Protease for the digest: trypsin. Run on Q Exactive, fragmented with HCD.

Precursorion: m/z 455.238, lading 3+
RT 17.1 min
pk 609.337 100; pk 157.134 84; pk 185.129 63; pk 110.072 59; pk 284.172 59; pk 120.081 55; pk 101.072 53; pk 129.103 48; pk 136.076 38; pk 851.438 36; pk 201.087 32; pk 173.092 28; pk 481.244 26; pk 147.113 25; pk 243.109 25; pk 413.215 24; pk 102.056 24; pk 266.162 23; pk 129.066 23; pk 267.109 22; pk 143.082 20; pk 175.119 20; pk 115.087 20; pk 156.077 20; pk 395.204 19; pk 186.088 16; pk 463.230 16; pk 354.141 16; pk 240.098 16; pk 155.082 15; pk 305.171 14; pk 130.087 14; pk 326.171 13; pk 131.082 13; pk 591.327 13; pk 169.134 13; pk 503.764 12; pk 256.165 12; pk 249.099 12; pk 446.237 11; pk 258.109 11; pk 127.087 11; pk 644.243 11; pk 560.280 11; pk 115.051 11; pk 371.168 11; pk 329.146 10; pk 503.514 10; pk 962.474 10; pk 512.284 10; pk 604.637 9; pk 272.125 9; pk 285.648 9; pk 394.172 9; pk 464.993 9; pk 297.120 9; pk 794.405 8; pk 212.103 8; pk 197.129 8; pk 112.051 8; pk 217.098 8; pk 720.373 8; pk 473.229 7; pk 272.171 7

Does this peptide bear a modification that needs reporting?
No, none.

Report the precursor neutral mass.
1362.692 Da, found by subtracting 1.00728 from the m/z and multiplying the difference by 3.

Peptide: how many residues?
Number of residues: 13.

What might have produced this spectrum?
LAAEQGGQPVEHK
Estimated confidence: confident

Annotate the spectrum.
y5	609.337
a2	157.134
b2	185.129
H immonium	110.072
y2	284.172
Q immonium	101.072
y1-H2O	129.103
y8	851.438
internal AE	201.087
internal AE-CO	173.092
y9-H2O++	481.244
y1	147.113
internal QGG	243.109
y3	413.215
E immonium	102.056
y2-H2O	266.162
internal EH	267.109
internal AA	143.082
internal AA-CO	115.087
y3-H2O	395.204
internal QG	186.088
internal PVEH	463.230
internal EQ-H2O	240.098
y5++	305.171
y1-NH3	130.087
internal PVE	326.171
y5-H2O	591.327
internal PV-CO	169.134
b3	256.165
internal EH-H2O	249.099
internal EQ	258.109
internal GG	115.051
internal QGGQ	371.168
internal AEQ	329.146
y9-NH3	962.474
y4	512.284
internal AAE	272.125
internal PV	197.129
y6-NH3	720.373

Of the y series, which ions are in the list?
y1, y2, y3, y4, y5 and y8.

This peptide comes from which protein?
TPR_REGION domain-containing protein (A0A1I8IP94), residues 40 to 52; the same sequence is also encoded elsewhere (other genes: 1).

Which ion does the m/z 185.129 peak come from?
You are looking at b2 at m/z 185.129, which corresponds to the first 2 residues (LA), charge 1+.

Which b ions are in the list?
b2 and b3.